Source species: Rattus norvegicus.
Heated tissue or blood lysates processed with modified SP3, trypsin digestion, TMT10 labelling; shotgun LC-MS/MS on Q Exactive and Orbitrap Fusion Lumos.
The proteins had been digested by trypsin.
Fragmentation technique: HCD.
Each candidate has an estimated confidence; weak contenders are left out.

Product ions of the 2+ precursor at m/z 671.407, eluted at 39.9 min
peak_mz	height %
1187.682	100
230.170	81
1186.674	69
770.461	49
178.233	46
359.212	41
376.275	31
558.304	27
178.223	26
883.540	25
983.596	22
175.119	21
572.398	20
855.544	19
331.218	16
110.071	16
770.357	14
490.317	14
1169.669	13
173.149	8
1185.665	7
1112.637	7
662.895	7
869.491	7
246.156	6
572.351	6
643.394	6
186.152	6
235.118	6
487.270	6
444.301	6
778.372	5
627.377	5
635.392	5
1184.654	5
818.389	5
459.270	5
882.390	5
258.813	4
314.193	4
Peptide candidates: {"[TMT6plex]-EQAIVLVNAR": "99%"}
Monoisotopic mass: 1340.7979 Da; Cleavages seen: 7 of 9; Species: Rattus norvegicus; Order not shown by the fragments: I4-V5, V7-N8
Peaks accounted for: 230.170 -> tag ion; 770.461 -> b5; 359.212 -> b1; 558.304 -> b3; 883.540 -> b6; 983.596 -> y9; 175.119 -> y1; 855.544 -> y8; 331.218 -> a1; 662.895 -> parent-NH3^2; 246.156 -> y2; 572.351 -> y5; 487.270 -> b2; 459.270 -> y4